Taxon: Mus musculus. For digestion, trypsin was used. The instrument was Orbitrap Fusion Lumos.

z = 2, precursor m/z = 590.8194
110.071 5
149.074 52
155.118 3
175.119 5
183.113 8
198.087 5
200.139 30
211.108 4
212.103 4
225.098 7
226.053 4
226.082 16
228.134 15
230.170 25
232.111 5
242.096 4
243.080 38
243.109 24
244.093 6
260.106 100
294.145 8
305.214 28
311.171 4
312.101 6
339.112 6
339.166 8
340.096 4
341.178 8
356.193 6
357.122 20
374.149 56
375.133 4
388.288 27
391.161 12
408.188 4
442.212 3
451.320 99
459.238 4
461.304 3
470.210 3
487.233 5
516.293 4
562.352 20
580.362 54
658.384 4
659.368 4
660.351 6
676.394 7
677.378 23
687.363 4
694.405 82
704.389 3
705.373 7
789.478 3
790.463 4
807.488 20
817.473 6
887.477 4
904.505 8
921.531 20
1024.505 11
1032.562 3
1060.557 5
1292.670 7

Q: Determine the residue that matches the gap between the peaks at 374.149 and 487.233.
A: Here the gap is 113.084, a match for leucine or isoleucine (L/I) with its residue mass of 113.084.

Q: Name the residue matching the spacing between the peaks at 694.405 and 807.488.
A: A gap of 113.083 fits leucine or isoleucine (L/I), residue mass 113.084.

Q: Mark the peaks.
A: 260.106 b2, 451.320 y1, 694.405 y3, 374.149 b3, 580.362 y2, 243.080 b2-NH3, 200.139 internal NL-CO, 305.214 cleaved tag, 243.109 internal QN, 677.378 y3-NH3, 807.488 y4, 562.352 y2-H2O, 921.531 y5, 357.122 b3-NH3, 226.082 internal NE-H2O, 228.134 internal NL, 904.505 y5-NH3, 676.394 y3-H2O, 244.093 internal NE, 356.193 internal QNL, 232.111 a2, 487.233 b4, 242.096 b2-H2O, 516.293 y6-H2O++, 459.238 a4, 790.463 y4-NH3, 470.210 b4-NH3, 1032.562 y6-NH3, 789.478 y4-H2O

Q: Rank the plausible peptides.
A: {"MQNLNEK(tmtpro)": "99%"}

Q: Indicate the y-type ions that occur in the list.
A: y1, y2, y3, y4 and y5.

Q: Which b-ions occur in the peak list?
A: b2, b3 and b4.

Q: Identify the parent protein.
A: Inhibitor of nuclear factor kappa-B kinase-interacting protein (Ikbip, Q9DBZ1), residues 142 to 148.

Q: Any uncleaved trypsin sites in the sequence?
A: Missed sites: 0.